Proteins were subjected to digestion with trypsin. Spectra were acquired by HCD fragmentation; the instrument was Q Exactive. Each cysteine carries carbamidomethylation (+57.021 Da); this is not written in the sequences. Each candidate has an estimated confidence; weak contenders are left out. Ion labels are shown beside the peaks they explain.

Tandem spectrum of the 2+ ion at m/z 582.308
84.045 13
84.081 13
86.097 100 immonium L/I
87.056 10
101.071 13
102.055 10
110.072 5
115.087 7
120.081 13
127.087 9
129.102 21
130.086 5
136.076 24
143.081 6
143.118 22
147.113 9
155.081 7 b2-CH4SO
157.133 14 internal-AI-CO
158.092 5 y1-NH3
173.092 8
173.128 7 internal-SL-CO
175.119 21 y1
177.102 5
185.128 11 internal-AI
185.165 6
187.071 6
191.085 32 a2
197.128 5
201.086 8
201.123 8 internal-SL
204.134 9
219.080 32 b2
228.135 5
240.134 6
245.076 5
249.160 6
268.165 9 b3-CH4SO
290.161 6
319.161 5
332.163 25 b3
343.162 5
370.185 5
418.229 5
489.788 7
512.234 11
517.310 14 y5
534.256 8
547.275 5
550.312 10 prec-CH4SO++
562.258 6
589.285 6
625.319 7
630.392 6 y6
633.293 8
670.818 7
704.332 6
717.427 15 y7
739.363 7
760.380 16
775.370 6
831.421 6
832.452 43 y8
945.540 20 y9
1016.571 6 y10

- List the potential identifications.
  * M[Oxidation]AIDSLSALAR - 99%

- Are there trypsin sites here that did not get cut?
  None were missed.

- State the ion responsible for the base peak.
  Identity of m/z 86.097: immonium L/I - the immonium ion of leucine or isoleucine.

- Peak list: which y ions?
  y1, y5, y6, y7, y8, y9 and y10.